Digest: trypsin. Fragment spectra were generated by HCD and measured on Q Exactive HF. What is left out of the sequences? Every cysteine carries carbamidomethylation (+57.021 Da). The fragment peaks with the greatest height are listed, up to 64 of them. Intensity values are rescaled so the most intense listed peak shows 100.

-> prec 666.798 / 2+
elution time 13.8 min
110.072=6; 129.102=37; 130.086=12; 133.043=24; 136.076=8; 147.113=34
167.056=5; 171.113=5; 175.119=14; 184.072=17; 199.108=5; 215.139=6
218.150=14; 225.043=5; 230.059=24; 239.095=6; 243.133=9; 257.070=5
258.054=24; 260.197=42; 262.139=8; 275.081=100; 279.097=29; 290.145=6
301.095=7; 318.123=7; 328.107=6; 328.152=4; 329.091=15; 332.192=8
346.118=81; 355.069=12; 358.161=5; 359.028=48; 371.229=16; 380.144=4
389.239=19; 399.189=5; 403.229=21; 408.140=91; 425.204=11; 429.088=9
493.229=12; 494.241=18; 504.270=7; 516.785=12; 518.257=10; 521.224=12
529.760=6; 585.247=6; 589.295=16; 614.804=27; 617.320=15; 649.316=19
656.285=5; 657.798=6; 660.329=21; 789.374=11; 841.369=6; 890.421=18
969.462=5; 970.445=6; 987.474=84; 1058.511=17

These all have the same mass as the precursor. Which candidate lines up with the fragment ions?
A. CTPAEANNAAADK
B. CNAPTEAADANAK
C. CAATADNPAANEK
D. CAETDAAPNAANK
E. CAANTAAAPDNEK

Answer B: CNAPTEAADANAK. Matching b and y ions: 3 for A, 15 for B, 1 for C, 3 for D and 1 for E.

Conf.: 99%
Peaks accounted for: [(129.102, "y1-18"), (130.086, "y1-17"), (133.043, "a1"), (147.113, "y1"), (171.113, "internal-PT-28"), (199.108, "internal-PT"), (218.150, "y2"), (257.070, "b2-18"), (258.054, "b2-17"), (275.081, "b2"), (318.123, "a3"), (328.107, "b3-18"), (328.152, "internal-PTE"), (329.091, "b3-17"), (332.192, "y3"), (346.118, "b3"), (399.189, "internal-APTE"), (403.229, "y4"), (494.241, "y10(2+)"), (518.257, "y5"), (529.760, "y11(2+)"), (585.247, "internal-PTEAAD"), (589.295, "y6"), (660.329, "y7"), (789.374, "y8"), (890.421, "y9"), (969.462, "y10-18"), (970.445, "y10-17"), (987.474, "y10"), (1058.511, "y11")]